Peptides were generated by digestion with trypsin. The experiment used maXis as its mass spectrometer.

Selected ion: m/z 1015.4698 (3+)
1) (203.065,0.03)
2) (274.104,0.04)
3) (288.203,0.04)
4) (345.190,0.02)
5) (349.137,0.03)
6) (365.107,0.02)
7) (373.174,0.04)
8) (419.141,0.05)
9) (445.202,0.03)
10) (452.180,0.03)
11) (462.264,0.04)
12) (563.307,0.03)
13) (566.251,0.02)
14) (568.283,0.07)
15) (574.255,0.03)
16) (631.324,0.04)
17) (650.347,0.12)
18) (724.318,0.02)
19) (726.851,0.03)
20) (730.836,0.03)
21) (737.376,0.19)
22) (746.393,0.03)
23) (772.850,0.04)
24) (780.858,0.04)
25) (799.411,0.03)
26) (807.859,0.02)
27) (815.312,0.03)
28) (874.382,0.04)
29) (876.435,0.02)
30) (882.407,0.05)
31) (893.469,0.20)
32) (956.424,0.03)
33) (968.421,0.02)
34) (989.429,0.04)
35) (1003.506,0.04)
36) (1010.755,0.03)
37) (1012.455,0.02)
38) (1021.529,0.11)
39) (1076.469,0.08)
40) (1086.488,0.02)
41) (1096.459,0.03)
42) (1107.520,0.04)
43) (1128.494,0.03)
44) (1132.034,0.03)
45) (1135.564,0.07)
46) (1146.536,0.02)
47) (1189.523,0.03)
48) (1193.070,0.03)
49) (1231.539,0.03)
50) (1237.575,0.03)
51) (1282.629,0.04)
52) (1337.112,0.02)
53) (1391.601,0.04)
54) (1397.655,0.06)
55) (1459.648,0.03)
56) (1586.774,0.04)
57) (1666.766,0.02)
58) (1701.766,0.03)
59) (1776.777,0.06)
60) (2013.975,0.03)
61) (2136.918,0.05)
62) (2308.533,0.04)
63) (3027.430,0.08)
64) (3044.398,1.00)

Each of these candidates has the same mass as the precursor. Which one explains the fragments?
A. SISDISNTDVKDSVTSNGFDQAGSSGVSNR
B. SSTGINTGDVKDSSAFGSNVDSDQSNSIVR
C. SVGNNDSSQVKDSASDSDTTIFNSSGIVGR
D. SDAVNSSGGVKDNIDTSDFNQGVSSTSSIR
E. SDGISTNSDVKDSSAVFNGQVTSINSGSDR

Candidate D: SDAVNSSGGVKDNIDTSDFNQGVSSTSSIR. In terms of matched b and y ions, the counts are 1 for A, 0 for B, 2 for C, 21 for D and 2 for E.

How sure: high, 99%
Peak assignments:
b(2)+	203.065
b(3)+	274.104
y(2)+	288.203
b(4)+	373.174
int. DTSD	419.141
y(4)+	462.264
y(5)+	563.307
y(11)++	568.283
b(6)+	574.255
y(6)+	650.347
y(7)+	737.376
b(16)++	780.858
b(10)+	874.382
y(9)-NH3+	876.435
y(9)+	893.469
y(10)-H2O+	1003.506
b(20)++	1012.455
y(10)+	1021.529
b(21)++	1076.469
b(22)-NH3++	1096.459
y(11)+	1135.564
b(24)-NH3++	1189.523
b(13)+	1231.539
y(12)+	1282.629
y(13)+	1397.655
b(15)+	1459.648
parent+	3044.398